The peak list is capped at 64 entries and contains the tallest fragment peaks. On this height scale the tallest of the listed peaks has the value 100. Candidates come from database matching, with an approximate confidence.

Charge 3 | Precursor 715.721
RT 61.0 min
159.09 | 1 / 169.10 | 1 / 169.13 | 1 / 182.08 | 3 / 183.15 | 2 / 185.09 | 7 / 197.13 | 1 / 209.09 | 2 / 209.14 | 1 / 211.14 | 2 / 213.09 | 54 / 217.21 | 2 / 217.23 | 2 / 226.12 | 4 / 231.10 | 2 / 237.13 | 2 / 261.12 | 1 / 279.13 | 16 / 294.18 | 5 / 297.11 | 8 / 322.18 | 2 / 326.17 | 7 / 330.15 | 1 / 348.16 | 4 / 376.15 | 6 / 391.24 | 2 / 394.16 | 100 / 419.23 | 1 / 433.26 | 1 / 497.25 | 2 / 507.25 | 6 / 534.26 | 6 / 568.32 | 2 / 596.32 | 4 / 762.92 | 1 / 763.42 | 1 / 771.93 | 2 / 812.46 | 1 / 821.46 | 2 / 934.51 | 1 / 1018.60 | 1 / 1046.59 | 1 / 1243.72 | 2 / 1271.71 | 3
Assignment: YPVHVPVDRPVPVSVPQPY
Confidence in the match: probable, 90%
Other candidates: n/a
Mods: none
Calculated monoisotopic mass: 2144.1419 Da
Cleavages seen: 7 of 18
Species: Hermetia illucens
Neutral mass: 2144.141 Da
Explained peaks:
159.09 | 1 ? / 169.10 | 1 ? / 169.13 | 1 ? / 182.08 | 3 y1 / 183.15 | 2 ? / 185.09 | 7 ? / 197.13 | 1 ? / 209.09 | 2 ? / 209.14 | 1 ? / 211.14 | 2 ? / 213.09 | 54 ? / 217.21 | 2 ? / 217.23 | 2 ? / 226.12 | 4 ? / 231.10 | 2 ? / 237.13 | 2 ? / 261.12 | 1 b2 / 279.13 | 16 y2 / 294.18 | 5 ? / 297.11 | 8 ? / 322.18 | 2 ? / 326.17 | 7 ? / 330.15 | 1 ? / 348.16 | 4 ? / 376.15 | 6 ? / 391.24 | 2 ? / 394.16 | 100 ? / 419.23 | 1 ? / 433.26 | 1 ? / 497.25 | 2 b4 / 507.25 | 6 ? / 534.26 | 6 ? / 568.32 | 2 a5 / 596.32 | 4 b5 / 762.92 | 1 b14-H2O^2 / 763.42 | 1 b14-NH3^2 / 771.93 | 2 b14^2 / 812.46 | 1 b15-H2O^2 / 821.46 | 2 b15^2 / 934.51 | 1 y17-NH3^2 / 1018.60 | 1 ? / 1046.59 | 1 ? / 1243.72 | 2 ? / 1271.71 | 3 ?

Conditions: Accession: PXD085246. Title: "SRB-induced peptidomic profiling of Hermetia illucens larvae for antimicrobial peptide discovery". The sample originates from Hermetia illucens. The sample: material: whole larvae; time: fifth-instar larvae, 24 h after challenge; treatment: untreated control; extract: 8 M urea lysate, ultrafiltration filtrate (peptides). The workflow contained no protease digestion step. Tandem mass spectra were obtained on Q Exactive HF-X by means of HCD fragmentation.